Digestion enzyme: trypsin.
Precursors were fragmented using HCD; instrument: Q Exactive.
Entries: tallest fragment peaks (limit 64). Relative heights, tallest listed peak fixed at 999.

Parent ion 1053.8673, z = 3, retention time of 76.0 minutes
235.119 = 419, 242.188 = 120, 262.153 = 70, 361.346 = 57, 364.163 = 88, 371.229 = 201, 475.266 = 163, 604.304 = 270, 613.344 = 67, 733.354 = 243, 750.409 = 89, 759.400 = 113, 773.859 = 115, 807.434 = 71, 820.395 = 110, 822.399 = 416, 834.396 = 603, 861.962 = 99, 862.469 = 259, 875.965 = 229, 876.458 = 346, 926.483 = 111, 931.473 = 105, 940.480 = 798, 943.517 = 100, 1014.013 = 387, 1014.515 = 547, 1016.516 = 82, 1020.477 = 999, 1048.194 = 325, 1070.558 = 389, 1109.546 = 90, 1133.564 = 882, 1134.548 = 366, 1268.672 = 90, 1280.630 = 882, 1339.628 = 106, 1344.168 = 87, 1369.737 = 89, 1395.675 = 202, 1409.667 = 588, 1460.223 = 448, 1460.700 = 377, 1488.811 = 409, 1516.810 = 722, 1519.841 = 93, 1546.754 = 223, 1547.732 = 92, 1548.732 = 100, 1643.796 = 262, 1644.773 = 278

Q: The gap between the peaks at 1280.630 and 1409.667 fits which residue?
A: With a residue mass of 129.043, glutamate (E) matches the gap of 129.037.

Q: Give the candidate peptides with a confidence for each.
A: IKELESSRPVETFPHEFLWTEEVNSR
ID confidence: confident

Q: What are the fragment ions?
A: 235.12 PH internal | 242.19 b2 | 262.15 y2 | 364.16 PHE internal | 371.23 b3 | 475.27 y4 | 604.30 y5 | 613.34 b5 | 733.35 y6 | 773.86 y12(2+) | 807.43 b14(2+) | 822.40 y13(2+) | 834.40 y7 | 875.97 b15(2+) | 926.48 b8-NH3 | 931.47 b16-H2O(2+) | 940.48 b16(2+) | 943.52 b8 | 1014.01 b17(2+) | 1014.52 b17(2+) isotope | 1020.48 y8 | 1048.19 parent-NH3(3+) | 1070.56 b18(2+) | 1133.56 y9 | 1268.67 b11 | 1280.63 y10 | 1369.74 b12 | 1409.67 y11 | 1488.81 a13 | 1516.81 b13 | 1546.75 y12 | 1643.80 y13

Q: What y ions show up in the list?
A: y2, y4, y5, y6, y7, y8, y9, y10, y11, y12 and y13.

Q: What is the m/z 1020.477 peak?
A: It is y8 at m/z 1020.477: the last 8 residues (WTEEVNSR), charge 1+.

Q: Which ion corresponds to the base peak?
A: m/z 1020.477 is identified as y8, representing the last 8 residues (WTEEVNSR), charge 1+.

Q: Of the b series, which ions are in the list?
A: b2, b3, b5, b8, b11, b12, b13, b14, b15, b16, b17 and b18.